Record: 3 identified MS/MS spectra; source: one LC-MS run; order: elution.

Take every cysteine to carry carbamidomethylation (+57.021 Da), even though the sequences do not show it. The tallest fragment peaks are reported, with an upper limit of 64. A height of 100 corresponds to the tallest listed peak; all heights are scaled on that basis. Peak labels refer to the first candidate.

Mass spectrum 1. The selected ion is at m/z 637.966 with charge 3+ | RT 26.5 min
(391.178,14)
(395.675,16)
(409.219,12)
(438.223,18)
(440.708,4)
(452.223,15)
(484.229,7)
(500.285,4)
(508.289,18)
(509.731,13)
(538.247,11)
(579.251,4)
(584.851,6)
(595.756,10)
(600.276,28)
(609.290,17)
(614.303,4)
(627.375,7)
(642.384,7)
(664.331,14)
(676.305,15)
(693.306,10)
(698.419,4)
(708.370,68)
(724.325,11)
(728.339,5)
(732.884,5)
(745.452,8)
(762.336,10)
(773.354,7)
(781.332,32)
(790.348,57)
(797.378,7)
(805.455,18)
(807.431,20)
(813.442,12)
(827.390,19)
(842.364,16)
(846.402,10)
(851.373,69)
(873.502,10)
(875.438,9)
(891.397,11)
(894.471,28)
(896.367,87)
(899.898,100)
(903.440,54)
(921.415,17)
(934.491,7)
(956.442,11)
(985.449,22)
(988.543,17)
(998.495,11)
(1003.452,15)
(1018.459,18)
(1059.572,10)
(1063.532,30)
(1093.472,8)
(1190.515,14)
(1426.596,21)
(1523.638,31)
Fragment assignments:
mz,ion
391.178,y3
538.247,y4
609.290,y5
724.325,y6
781.332,y7
896.367,y8
851.373,y15^2+
899.898,y16^2+
903.440,b8
452.223,b8^2+
842.364,y15-18^2+
891.397,y16-17^2+
998.495,b9-18
875.438,a8
956.442,parent^2+
676.305,int(PSYRGD)
Possible peptides:
#1 LPSYRGDNIN(+0.98)GDAFDEK 99%
Elemental formula: C82H122N22O31
Theoretical neutral mass: 1910.8646 Da

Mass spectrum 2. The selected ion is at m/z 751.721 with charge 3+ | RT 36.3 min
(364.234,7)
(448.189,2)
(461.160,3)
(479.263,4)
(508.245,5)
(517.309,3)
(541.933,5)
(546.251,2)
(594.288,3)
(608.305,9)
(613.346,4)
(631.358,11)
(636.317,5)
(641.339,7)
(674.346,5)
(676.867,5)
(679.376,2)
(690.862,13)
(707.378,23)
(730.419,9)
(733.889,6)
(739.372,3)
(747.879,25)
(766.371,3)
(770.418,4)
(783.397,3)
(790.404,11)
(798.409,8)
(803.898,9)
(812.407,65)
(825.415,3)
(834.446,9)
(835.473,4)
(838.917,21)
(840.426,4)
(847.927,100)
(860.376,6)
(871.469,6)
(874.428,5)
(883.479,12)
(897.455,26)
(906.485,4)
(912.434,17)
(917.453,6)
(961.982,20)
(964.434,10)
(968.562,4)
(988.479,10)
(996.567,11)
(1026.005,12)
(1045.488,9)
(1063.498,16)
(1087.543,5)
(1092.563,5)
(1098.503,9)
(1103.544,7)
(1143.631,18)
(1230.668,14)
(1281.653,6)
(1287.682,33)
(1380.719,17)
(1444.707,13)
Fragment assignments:
mz,ion
364.234,b3
479.263,b4
608.305,b5
707.378,b6
835.473,b7
1281.653,b11
641.339,b11^2+
1380.719,b12
690.862,b12^2+
747.879,b13^2+
812.407,b14^2+
847.927,b15^2+
897.455,b16^2+
961.982,b17^2+
1026.005,b18^2+
739.372,b13-17^2+
803.898,b14-17^2+
838.917,b15-18^2+
679.376,a6
Possible peptides:
#1 LHLDEVKPEGYVNEAVEQIA 99%
Elemental formula: C100H157N25O34
Theoretical neutral mass: 2252.1325 Da
Termini: one end was not made by the enzyme

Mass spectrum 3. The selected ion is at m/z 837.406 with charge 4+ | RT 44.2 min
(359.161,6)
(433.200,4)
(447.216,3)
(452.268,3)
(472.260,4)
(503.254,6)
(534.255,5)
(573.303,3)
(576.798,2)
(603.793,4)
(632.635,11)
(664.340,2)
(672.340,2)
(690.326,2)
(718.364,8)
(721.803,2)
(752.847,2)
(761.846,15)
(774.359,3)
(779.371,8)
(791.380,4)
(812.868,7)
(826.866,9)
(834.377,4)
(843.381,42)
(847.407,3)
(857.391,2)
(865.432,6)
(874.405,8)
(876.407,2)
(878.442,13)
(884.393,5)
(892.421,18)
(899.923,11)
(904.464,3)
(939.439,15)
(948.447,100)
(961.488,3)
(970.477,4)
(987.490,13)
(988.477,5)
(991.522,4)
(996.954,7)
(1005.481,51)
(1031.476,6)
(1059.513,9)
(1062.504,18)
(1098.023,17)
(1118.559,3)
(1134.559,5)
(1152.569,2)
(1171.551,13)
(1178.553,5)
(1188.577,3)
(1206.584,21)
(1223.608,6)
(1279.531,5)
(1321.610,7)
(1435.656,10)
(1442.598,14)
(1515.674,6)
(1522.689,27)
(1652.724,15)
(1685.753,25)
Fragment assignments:
mz,ion
452.268,y4
718.364,y6
865.432,y7
1059.513,y9
1206.584,y10
603.793,y10^2+
1321.610,y11
1435.656,y12
1522.689,y13
761.846,y13^2+
1685.753,y14
843.381,y14^2+
899.923,y15^2+
948.447,y16^2+
632.635,y16^3+
1062.504,y18^2+
1098.023,y19^2+
1171.551,y20^2+
534.255,b4
892.421,b7
1152.569,b9
1223.608,b10
1188.577,y10-18
752.847,y13-18^2+
834.377,y14-18^2+
939.439,y16-18^2+
996.954,y17-18^2+
874.405,b7-18
987.490,b8-18
988.477,b8-17
1134.559,b9-18
Possible peptides:
#1 TLW(+31.99)TPFNLFAIDPIYSNDFGHFHEAHPK 85%
Elemental formula: C159H216N38O43
Theoretical neutral mass: 3345.5883 Da

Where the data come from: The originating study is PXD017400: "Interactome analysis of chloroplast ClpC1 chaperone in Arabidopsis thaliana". The sample comes from Arabidopsis thaliana. Proteins were subjected to digestion with trypsin. Run on Q Exactive.